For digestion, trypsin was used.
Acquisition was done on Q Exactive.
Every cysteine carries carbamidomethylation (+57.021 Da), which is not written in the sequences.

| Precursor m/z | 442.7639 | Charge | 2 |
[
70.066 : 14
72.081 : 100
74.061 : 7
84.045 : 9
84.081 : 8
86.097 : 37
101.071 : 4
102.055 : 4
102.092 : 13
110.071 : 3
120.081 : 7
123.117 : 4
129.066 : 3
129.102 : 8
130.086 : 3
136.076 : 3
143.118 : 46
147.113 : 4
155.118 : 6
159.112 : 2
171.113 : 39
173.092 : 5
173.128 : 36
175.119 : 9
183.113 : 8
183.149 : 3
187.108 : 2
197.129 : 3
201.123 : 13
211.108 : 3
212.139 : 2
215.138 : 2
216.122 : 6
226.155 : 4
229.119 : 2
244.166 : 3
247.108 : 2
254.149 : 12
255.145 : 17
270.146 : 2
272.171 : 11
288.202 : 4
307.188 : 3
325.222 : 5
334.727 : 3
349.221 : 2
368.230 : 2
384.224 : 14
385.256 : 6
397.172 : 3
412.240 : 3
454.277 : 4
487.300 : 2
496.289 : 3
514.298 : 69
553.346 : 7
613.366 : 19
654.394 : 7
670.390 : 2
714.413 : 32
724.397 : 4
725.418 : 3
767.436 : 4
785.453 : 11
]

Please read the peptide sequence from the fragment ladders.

The uncharged mass of the precursor at m/z 442.7639 (2+) is 883.513 Da.

From the C-terminus, the y series, with water plus one proton (19.018) as its origin:
y1 175.119: +156.101 = R
y2 272.171: +97.052 = P
y3 385.256: +113.085 = L/I
y 714.413: +329.157 = a gap, not read here
y 785.453: +71.040 = A
The whole peptide (MH+) lies 99.07 above the last y ion, matching V

Result: VA<329.157>LPR, incomplete where a mass is shown. Leu and Ile weigh the same, so both are written L.

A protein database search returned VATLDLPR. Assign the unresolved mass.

TLD accounts for the 329.157 gap (calc. 329.159).
Calculated mass 883.513 Da; observed 883.513 Da.

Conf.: 0.99
Fragment matches: 72.081 = V immonium, 143.118 = a2, 171.113 = b2, 86.097 = L/I immonium, 714.413 = y6, 255.145 = y2-NH3, 384.224 = y7-H2O++, 70.066 = P immonium, 201.123 = internal LD-CO, 254.149 = b3-H2O, 272.171 = y2, 785.453 = y7, 175.119 = y1, 74.061 = T immonium, 385.256 = y3, 173.092 = internal AT, 767.436 = y7-H2O, 244.166 = a3, 197.129 = internal TL-H2O, 307.188 = y5++, 229.119 = internal LD, 368.230 = y3-NH3, 215.138 = internal TL